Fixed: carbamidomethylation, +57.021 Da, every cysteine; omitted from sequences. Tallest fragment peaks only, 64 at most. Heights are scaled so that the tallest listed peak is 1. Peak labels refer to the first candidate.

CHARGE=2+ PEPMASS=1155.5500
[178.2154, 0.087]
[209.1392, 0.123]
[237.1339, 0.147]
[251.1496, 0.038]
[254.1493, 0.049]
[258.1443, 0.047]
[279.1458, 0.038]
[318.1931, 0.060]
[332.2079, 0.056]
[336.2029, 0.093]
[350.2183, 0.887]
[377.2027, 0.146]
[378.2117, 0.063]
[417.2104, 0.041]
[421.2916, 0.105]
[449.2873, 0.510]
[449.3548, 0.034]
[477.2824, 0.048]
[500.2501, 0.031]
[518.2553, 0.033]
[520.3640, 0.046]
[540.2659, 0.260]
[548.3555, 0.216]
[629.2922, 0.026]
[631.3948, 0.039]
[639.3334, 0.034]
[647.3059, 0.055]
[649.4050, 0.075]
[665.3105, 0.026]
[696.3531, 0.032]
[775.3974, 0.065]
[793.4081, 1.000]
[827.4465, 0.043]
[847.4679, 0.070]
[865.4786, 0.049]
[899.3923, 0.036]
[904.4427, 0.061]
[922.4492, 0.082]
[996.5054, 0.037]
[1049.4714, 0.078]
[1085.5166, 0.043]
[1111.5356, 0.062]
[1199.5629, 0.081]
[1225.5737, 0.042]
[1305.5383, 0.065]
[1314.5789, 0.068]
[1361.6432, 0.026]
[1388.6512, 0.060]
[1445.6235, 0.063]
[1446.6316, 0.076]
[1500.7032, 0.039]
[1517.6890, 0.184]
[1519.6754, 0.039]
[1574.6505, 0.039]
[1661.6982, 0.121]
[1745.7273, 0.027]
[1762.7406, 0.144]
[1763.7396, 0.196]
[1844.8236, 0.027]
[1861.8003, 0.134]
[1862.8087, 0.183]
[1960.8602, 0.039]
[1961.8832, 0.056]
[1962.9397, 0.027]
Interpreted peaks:
| m/z | ion |
|---|---|
| 793.41 | y_7+ |
| 350.22 | b_3+ |
| 449.29 | b_4+ |
| 540.27 | y_4+ |
| 548.36 | b_5+ |
| 1763.74 | y_15+ isotope |
| 1517.69 | b_13+ |
| 1862.81 | y_16+ isotope |
| 237.13 | int HV |
| 377.20 | y_3+ |
| 1762.74 | y_15+ |
| 1861.80 | y_16+ |
| 209.14 | int HV-CO |
| 1661.70 | y_14+ |
| 421.29 | a_4+ |
| 336.20 | int HVV |
| 922.45 | y_8+ |
| 1199.56 | y_10+ |
| 1049.47 | y_18++ |
| 1446.63 | y_12+ isotope |
| 649.41 | b_6+ |
| 847.47 | b_8-H2O+ |
| 1314.58 | y_11+ |
| 775.40 | y_7-H2O+ |
| 1445.62 | y_12+ |
| 1111.54 | b_10+ |
| 904.44 | y_8-H2O+ |
| 1388.65 | b_12+ |
| 332.21 | b_3-H2O+ |
| 647.31 | int PGVYTE |
| 254.15 | int PGV |
| 865.48 | b_8+ |
| 258.14 | y_2-H2O+ |
| 1085.52 | y_9+ |
| 1225.57 | b_11+ |
| 417.21 | int PGVY |
| 631.39 | b_6-H2O+ |
| 1960.86 | y_17+ |
| 1574.65 | y_13+ |
| 251.15 | int IH |
| 996.51 | b_9+ |
| 639.33 | y_5+ |
| 696.35 | y_6+ |
| 1745.73 | y_15-NH3+ |
Proposed peptides:
1. VIHVVTSEMDNYEPGVYTEK	0.99
Precursor mass error: -1.3 ppm | From protein: Catenin alpha-1 (CTNNA1, P35221) | Order not shown by the fragments: V1-I2, T18-K20

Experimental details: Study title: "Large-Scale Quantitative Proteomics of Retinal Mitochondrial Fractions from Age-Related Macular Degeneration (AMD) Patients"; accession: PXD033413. Material from Homo sapiens was analysed. Sample details: material: retinal pigment epithelium, organelle-enriched fraction; clinical group: early AMD (Minnesota Grading System stage 2). Cleavage enzyme: trypsin. Measured on Orbitrap Fusion Lumos.